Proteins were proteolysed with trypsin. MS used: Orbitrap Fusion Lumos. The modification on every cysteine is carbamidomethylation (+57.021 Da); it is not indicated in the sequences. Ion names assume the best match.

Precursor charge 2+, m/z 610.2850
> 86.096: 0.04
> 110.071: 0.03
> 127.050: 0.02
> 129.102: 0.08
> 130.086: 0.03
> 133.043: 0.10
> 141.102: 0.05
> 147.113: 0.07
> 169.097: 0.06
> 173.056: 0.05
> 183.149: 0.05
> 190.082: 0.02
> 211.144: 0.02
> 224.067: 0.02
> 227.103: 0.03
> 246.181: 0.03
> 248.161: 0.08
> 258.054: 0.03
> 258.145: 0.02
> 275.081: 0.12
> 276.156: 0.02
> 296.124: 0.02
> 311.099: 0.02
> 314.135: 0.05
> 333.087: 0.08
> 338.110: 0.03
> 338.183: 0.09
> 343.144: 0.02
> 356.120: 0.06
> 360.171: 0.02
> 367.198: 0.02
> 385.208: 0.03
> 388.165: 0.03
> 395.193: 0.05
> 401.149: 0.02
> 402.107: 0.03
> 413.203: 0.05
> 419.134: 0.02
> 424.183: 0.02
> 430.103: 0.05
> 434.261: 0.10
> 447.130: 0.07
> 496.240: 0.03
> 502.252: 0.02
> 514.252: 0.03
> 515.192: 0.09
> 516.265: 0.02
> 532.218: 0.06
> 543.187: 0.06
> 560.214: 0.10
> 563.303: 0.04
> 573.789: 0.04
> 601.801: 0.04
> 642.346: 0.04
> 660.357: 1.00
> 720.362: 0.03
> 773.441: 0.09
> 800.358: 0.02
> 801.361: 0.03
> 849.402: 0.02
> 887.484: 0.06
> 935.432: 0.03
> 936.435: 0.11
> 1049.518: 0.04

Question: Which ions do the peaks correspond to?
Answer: 147.113: y1 +K | 248.161: y2 +T | 434.261: y4 +SV | 563.303: y5 +E | 660.357: y6 +P | 773.441: y7 +I | 887.484: y8 +N | 173.056: b2 +GD | 333.087: b3 +C | 447.130: b4 +N | 560.214: b5 +I | 129.102: y1-H2O | 130.086: y1-NH3 | 642.346: y6-H2O | 430.103: b4-NH3 | 543.187: b5-NH3 | 419.134: a4 | 532.218: a5 | 183.149: internal-IP-CO | 211.144: internal-IP | 227.103: internal-PE | 275.081: internal-CN | 296.124: internal-PES-H2O | 314.135: internal-PES | 388.165: internal-CNI | 413.203: internal-PESV | 514.252: internal-PESVT | 86.096: imm. L/I | 133.043: imm. C(cam)

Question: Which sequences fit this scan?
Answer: GDCNIPESVTK
How sure: 0.99

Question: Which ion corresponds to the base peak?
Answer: m/z 660.357: y6, the last 6 residues (PESVTK), charge 1+.

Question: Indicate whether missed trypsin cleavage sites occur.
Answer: There are none.